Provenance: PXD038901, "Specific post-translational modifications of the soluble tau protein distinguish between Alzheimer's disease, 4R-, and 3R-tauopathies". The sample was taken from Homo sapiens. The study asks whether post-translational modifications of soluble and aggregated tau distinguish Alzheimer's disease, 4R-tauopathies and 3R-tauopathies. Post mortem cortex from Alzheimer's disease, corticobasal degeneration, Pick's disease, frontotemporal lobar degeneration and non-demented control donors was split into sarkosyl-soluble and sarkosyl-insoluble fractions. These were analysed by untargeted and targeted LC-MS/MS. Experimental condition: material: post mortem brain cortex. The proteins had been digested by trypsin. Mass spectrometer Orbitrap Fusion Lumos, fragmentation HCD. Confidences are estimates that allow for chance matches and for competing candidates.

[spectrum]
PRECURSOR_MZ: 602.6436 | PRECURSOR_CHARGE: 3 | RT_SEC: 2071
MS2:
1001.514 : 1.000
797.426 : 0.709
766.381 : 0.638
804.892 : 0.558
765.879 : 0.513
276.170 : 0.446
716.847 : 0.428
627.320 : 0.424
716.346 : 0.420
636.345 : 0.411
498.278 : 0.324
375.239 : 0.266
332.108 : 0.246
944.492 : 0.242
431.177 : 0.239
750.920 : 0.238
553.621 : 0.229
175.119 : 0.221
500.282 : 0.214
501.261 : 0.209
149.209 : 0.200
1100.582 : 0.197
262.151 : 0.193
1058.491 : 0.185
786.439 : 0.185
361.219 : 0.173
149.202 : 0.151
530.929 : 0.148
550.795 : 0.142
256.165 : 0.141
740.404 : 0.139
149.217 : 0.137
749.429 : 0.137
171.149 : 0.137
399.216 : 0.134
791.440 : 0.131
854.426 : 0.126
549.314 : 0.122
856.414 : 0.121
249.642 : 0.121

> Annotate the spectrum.
175.119 [y1 +R] | 262.151 [y2 +S] | 361.219 [y3 +V] | 498.278 [y4 +H] | 249.642 [y4(2+)] | 627.320 [y5 +E] | 740.404 [y6 +L] | 797.426 [y7 +G] | 399.216 [y7(2+)] | 944.492 [y8 +F] | 1001.514 [y9 +G] | 501.261 [y9(2+)] | 1100.582 [y10 +V] | 550.795 [y10(2+)] | 716.346 [y13(2+) +SDE] | 765.879 [y14(2+) +V] | 553.621 [y15(3+) +K] | 276.170 [b2 +FK] | 375.239 [b3 +V] | 332.108 [internal SDE] | 431.177 [internal VSDE] | 716.847 [y13(2+) iso1] | 766.381 [y14(2+) iso1]

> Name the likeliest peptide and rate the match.
FKVSDEVGFGLEHVSR (prob. 0.99)
Probably co-isolated: VVDEREQMAISGGFIR, charge 3, m/z 602.98; its peaks: 549.314 [y5] | 636.345 [y6] | 749.429 [y7] | 856.414 [b7] | 1058.491 [b9]